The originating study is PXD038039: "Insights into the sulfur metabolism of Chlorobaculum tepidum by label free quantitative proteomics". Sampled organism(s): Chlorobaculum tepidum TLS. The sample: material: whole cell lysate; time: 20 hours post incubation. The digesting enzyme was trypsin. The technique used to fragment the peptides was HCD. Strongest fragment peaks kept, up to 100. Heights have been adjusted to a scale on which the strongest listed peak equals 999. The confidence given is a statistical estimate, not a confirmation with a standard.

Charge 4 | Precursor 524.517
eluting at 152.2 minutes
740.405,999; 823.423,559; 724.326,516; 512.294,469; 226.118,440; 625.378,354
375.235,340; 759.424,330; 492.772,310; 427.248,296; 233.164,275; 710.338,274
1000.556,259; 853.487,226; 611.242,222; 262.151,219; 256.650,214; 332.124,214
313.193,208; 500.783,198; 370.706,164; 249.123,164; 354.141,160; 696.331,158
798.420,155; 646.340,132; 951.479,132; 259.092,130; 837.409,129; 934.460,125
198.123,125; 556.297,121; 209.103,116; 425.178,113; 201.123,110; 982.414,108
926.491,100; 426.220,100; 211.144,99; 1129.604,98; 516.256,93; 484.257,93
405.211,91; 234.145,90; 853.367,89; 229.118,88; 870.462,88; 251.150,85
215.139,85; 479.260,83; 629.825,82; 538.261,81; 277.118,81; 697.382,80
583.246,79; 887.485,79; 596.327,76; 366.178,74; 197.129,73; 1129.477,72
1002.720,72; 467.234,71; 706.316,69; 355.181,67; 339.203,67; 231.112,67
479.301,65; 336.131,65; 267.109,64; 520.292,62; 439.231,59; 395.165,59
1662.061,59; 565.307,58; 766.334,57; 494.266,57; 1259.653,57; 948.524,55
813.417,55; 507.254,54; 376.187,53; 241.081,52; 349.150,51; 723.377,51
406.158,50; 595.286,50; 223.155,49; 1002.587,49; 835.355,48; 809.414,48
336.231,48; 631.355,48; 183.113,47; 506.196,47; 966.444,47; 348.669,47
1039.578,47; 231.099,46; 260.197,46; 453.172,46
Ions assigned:
| m/z | ion |
|---|---|
| 262.151 | y2+ |
| 375.235 | y3+ |
| 512.294 | y4+ |
| 256.650 | y4++ |
| 625.378 | y5+ |
| 313.193 | y5++ |
| 740.405 | y6+ |
| 370.706 | y6++ |
| 853.487 | y7+ |
| 427.248 | y7++ |
| 1000.556 | y8+ |
| 500.783 | y8++ |
| 1129.604 | y9+ |
| 565.307 | y9++ |
| 629.825 | y10++ |
| 201.123 | b2+ |
| 538.261 | b5+ |
| 595.286 | b6+ |
| 724.326 | b7+ |
| 837.409 | b8+ |
| 966.444 | b9+ |
| 723.377 | y6-NH3+ |
| 556.297 | y9-H2O++ |
| 183.113 | b2-H2O+ |
| 706.316 | b7-H2O+ |
| 696.331 | a7+ |
| 809.414 | a8+ |
| 209.103 | internal HA |
| 223.155 | internal LH-CO |
| 229.118 | internal ID |
| 231.099 | internal EE-CO |
| 241.081 | internal EE-H2O |
| 249.123 | internal EF-CO |
| 251.150 | internal LH |
| 259.092 | internal EE |
| 267.109 | internal EH |
| 277.118 | internal EF |
| 336.131 | internal SEH-H2O |
| 354.141 | internal SEH |
| 366.178 | internal DLH |
| 376.187 | internal FID |
| 395.165 | internal EHAG |
| 406.158 | internal EEF |
| 425.178 | internal SEHA |
| 479.260 | internal IDLH |
Best candidate: ISEHAGELEEFIDLHISR
ID confidence: very high
Formula: C92H143N25O31 | Monoisotopic mass: 2094.0382 Da | Backbone bonds with an ion: 13 of 17 | Taxon: Chlorobaculum tepidum | Observed mass: 2094.039 Da | Order not fixed by the main ion series: I1-S2, E3-A5, S17-R18